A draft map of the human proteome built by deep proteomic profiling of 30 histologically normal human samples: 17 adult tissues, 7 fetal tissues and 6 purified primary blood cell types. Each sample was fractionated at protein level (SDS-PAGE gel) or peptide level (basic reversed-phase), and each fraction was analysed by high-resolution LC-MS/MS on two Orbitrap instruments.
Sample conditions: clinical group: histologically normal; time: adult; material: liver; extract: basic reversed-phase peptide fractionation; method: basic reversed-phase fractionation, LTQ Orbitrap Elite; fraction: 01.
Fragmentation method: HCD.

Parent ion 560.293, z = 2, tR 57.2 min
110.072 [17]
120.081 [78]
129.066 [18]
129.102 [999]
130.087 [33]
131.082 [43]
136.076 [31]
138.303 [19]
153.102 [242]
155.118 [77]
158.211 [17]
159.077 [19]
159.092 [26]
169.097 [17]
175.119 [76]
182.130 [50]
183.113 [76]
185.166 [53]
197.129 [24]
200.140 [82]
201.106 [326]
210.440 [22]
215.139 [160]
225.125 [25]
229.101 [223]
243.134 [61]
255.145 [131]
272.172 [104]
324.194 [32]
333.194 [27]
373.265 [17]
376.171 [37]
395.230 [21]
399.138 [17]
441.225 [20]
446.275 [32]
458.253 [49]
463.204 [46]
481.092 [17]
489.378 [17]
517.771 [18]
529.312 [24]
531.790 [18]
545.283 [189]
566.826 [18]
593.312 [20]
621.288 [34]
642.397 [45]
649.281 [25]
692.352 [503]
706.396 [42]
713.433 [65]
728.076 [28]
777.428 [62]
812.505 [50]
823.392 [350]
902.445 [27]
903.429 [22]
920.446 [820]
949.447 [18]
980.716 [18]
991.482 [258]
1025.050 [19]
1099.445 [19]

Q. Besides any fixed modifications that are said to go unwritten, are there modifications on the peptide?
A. Negative.

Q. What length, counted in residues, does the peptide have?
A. 9 residues.

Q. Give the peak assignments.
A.
175.12: y1
272.17: y2
458.25: y3
545.28: y4
692.35: y5
823.39: y6
920.45: y7
991.48: y8
200.14: b2
255.15: y2-17
441.23: y3-17
182.13: b2-18
183.11: b2-17
169.10: internal AP
201.11: internal PM-28
229.10: internal PM
376.17: internal PMF
463.20: internal PMFS
649.28: internal PMFSW
120.08: Imm-F
159.09: Imm-W

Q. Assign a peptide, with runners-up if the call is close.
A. KAPMFSWPR, confident

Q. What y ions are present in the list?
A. y1, y2, y3, y4, y5, y6, y7 and y8.